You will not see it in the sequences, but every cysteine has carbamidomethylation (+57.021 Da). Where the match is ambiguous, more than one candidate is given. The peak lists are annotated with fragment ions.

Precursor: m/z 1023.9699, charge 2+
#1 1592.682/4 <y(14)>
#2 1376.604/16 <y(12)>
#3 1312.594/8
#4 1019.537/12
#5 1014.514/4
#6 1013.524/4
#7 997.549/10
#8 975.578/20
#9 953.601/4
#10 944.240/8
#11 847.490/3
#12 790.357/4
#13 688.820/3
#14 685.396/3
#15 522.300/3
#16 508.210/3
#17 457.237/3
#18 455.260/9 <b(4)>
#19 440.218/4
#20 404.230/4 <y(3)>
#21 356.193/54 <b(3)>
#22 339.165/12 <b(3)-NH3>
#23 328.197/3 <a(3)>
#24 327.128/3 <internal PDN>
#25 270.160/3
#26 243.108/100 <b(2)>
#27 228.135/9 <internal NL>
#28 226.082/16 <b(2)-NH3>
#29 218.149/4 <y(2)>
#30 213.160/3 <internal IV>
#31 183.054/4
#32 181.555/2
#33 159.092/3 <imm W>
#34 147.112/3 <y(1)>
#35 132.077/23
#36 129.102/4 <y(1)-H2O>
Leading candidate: NQIVTDPDNLM[+15.9949]EDAAWAK
Probability correct: 0.90
Chemical formula: C87H135N23O32S
Calculated mass: 2045.9364 Da
Error: -5.5 ppm
Backbone bonds with an ion: 7 of 17
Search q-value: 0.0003
Species: Homo sapiens
Observed mass: 2045.925 Da
Residues whose order the peaks leave open: N1-Q2, T5-D6, P7-A15

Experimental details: The sample was taken from Homo sapiens. Peptides were generated by digestion with trypsin. The mass spectrometer used was Q Exactive, with HCD as the fragmentation method.